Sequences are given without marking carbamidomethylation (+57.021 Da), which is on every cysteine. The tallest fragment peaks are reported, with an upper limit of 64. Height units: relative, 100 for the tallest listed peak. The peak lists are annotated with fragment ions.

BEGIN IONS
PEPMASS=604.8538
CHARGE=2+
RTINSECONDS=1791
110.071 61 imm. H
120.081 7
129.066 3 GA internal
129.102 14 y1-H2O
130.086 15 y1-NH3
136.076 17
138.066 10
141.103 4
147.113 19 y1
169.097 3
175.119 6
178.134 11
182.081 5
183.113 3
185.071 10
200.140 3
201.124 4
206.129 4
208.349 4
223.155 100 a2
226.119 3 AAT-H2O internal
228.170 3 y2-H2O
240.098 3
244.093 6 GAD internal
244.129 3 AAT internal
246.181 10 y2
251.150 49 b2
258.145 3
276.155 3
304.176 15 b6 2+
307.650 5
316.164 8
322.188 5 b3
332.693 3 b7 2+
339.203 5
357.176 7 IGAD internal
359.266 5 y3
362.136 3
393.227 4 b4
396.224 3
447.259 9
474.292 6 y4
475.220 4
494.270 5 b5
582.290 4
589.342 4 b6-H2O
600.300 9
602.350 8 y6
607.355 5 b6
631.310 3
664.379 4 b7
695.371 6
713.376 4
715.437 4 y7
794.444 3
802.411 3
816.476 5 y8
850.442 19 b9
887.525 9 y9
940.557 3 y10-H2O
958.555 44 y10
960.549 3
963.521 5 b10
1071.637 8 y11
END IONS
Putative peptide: HIAATIGADIVK
Probability: 80%
Alternatives: HLAATIGADIVK (15%)
Precursor neutral mass: 1207.693 Da

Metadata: Peptides were generated by digestion with trypsin. Instrument: Q Exactive, HCD.